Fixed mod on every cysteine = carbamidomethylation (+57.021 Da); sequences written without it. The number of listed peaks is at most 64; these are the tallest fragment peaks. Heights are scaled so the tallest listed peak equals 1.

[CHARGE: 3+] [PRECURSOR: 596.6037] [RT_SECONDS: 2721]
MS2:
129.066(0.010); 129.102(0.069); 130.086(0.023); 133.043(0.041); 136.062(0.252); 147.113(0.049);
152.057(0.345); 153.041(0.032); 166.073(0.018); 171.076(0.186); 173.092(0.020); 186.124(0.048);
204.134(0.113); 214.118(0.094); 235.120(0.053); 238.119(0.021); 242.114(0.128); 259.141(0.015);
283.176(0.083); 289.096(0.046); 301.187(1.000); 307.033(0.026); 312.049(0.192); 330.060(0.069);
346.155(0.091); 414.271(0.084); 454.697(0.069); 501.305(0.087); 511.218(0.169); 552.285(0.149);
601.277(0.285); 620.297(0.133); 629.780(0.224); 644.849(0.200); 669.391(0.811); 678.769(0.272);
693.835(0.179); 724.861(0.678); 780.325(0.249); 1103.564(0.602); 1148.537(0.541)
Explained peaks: 147.113 is y1 +K; 204.134 is y2 +G; 301.187 is y3 +P; 414.271 is y4 +L; 501.305 is y5 +S; 669.391 is y7 +PA; 601.277 is y11++; 693.835 is y13++ +GK; 171.076 is b2 +(+42.01)-AG; 242.114 is b3 +A; 129.102 is y1-H2O; 130.086 is y1-NH3; 186.124 is y2-H2O; 283.176 is y3-H2O; 1103.564 is y11-H3PO4; 552.285 is y11-H3PO4++; 644.849 is y13-H3PO4++; 724.861 is y14-H3PO4++; 511.218 is b10-H3PO4++; 678.769 is b13-H2O++; 214.118 is a3; 129.066 is int(GA); 235.120 is int(PH); 289.096 is int(GAC); 346.155 is int(CGK); 133.043 is immonium C(cam)
Match: (+42.01)-AGACGKPHMS(+79.97)PASLPGK
Conf.: firm
Elemental formula: C72H119N22O25PS2; Error: -0.2 ppm; Matched intensity: 72%; Bond coverage: 10 of 16; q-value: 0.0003; Taxon: Mus musculus; Neutral mass: 1786.789 Da

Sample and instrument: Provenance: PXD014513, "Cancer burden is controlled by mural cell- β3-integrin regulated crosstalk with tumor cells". Organism: Mus musculus. Sample details: extract: TiO2 phosphopeptide enrichment. Peptides were generated by digestion with trypsin. Run on Q Exactive Plus.